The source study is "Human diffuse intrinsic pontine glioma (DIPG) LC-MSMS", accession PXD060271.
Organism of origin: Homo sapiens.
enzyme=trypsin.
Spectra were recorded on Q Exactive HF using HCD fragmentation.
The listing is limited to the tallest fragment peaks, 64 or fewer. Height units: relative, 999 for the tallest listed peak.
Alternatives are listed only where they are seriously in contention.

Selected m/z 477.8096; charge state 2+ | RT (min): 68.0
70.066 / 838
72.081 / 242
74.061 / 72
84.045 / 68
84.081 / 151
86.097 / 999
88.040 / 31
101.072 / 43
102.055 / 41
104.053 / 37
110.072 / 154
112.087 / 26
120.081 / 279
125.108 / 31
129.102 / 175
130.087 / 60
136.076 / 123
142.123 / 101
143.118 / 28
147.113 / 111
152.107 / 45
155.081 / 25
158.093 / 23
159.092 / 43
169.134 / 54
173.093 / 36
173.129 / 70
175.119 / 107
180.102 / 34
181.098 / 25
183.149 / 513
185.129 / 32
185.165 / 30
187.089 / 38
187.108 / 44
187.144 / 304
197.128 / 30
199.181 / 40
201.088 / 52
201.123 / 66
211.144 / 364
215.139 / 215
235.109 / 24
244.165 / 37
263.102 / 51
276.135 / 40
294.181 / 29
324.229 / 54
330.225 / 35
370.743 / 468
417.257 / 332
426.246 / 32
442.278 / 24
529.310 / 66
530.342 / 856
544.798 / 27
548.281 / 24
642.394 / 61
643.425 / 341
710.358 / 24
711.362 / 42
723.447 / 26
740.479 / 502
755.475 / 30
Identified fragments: imm. P = 70.066, imm. T = 74.061, imm. K-NH3 = 84.081, imm. L/I = 86.097, imm. R-NH3 = 112.087, y1-NH3 = 158.093, y1 = 175.119, int PI-CO = 183.149, a2 = 187.144, b2-H2O = 197.128, int PI = 211.144, b2 = 215.139, b3-H2O = 294.181, int PIL = 324.229, y6^2 = 370.743, y3 = 417.257, y4 = 530.342, y5 = 643.425, y6-NH3 = 723.447, y6 = 740.479
Candidate: LTPILKNR (95%)
Elemental formula: C43H79N13O11 | Monoisotopic mass: 953.6022 Da | Matched intensity: 70% | Cleavages seen: 5 of 7 | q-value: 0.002 | Source protein: Splicing factor 3B subunit 1 (SF3B1, O75533) | Residues: 1020-1027 | Organism: Homo sapiens | Observed mass: 953.605 Da | Residues whose order the peaks leave open: L1-T2, K6-N7